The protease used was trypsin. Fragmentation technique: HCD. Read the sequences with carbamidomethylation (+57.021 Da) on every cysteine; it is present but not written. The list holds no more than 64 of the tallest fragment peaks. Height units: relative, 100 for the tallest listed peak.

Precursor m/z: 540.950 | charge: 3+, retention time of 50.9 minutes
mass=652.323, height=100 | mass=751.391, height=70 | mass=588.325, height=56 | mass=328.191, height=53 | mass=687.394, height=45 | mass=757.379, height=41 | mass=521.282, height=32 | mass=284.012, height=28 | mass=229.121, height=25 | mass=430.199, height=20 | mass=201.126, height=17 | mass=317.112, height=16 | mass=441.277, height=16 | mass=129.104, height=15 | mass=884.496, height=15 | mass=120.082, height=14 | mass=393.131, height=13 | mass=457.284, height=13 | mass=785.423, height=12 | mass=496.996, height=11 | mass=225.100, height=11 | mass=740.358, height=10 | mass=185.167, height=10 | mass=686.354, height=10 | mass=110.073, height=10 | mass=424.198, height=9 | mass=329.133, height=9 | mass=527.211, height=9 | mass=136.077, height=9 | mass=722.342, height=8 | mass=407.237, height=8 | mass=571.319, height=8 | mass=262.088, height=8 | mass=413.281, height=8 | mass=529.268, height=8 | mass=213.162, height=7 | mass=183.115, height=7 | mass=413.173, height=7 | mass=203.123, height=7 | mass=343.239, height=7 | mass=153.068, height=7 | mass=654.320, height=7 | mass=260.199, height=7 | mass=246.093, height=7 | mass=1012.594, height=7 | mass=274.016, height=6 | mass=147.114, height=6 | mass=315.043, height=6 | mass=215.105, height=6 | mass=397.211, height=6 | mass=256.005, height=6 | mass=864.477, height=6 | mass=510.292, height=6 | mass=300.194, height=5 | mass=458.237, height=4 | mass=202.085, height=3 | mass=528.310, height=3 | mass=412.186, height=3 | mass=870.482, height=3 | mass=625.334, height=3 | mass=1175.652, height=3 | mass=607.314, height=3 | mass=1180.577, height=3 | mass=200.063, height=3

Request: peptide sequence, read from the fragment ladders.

Precursor record: m/z 540.950 | charge 3+ | neutral mass 1619.828 Da.

With water plus a proton (19.018) as the starting point, the y ladder from the C-terminus reads:
y1 147.114: +128.096 = K
y2 260.199: +113.085 = L/I
y3 407.237: +147.038 = M(+15.99)
y4 521.282: +114.045 = N
y5 652.323: +131.041 = M
y6 751.391: +99.068 = V
y7 864.477: +113.086 = L/I
y(n) 1180.577: +316.100 = an unresolved gap
Between the last y ion and the whole peptide (MH+): 440.26 = an unresolved gap

b ions, from the N-terminus, starting at a proton (1.007):
b2 229.121: +228.114 = a gap that may be D + L/I, or E + V (this step gives no order)
b3 328.191: +99.070 = V
b4 441.277: +113.086 = L/I
b5 528.310: +87.033 = S
b7 757.379: +229.069 = a gap that may be D + N (this step gives no order)

These singly charged ions give only part of the sequence: <gap 228.114>VLS<gap 229.069>LVMNM(+15.99)LK. L = Leu or Ile.

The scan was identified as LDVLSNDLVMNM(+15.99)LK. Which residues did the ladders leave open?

228.114 Da is LD, whose residues add up to 228.111.
229.069 Da is ND, whose residues add up to 229.070.
Calculated mass 1619.826 Da; observed 1619.828 Da.

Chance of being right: 0.90
Explained peaks:
- y1-H2O+, 129.10
- y1+, 147.11
- internal-VL-CO, 185.17
- a2+, 201.13
- internal-SN, 202.09
- internal-VL, 213.16
- internal-DV, 215.11
- b2+, 229.12
- internal-MN, 246.09
- y2+, 260.20
- internal-NM(+15.99), 262.09
- a3+, 300.19
- internal-SND, 317.11
- b3+, 328.19
- y3-CH4SO+, 343.24
- internal-MNM(+15.99), 393.13
- y3+, 407.24
- a4+, 413.28
- internal-LSND, 430.20
- b4+, 441.28
- y4-CH4SO+, 457.28
- y4+, 521.28
- b5+, 528.31
- y5-CH4SO+, 588.33
- y5+, 652.32
- y6-CH4SO+, 687.39
- b7-NH3+, 740.36
- y6+, 751.39
- b7+, 757.38
- y7+, 864.48
- y10+, 1180.58